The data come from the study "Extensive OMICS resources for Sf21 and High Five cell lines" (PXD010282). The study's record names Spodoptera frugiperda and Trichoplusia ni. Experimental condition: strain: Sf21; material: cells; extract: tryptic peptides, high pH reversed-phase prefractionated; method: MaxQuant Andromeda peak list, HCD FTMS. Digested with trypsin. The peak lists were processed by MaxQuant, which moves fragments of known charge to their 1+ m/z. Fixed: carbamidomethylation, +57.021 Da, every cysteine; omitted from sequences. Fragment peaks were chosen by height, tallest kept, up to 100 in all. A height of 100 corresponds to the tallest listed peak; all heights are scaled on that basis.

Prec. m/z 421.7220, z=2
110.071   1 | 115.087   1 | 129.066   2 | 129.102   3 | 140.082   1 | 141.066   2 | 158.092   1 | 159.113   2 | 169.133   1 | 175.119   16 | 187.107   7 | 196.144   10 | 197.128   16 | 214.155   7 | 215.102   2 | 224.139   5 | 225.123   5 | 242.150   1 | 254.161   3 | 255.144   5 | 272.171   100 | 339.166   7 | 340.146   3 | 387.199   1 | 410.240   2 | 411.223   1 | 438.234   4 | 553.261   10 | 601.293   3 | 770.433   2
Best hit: QLDVDPR (98%)
Chemical formula: C35H59N11O13
Monoisotopic mass: 841.4294 Da
Mass error: +0.1 ppm
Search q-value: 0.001
Residues the ladder does not order: Q1-L2, D3-V4
Assigned peaks: 158.09 y1-NH3+; 175.12 y1+; 187.11 int DV-CO; 214.16 a2+; 215.10 int DV; 224.14 b2-H2O+; 225.12 b2-NH3+; 242.15 b2+; 254.16 y2-H2O+; 255.14 y2-NH3+; 272.17 y2+; 339.17 b3-H2O+; 340.15 b3-NH3+; 387.20 y3+; 438.23 b4-H2O+; 553.26 b5-H2O+; 601.29 y5+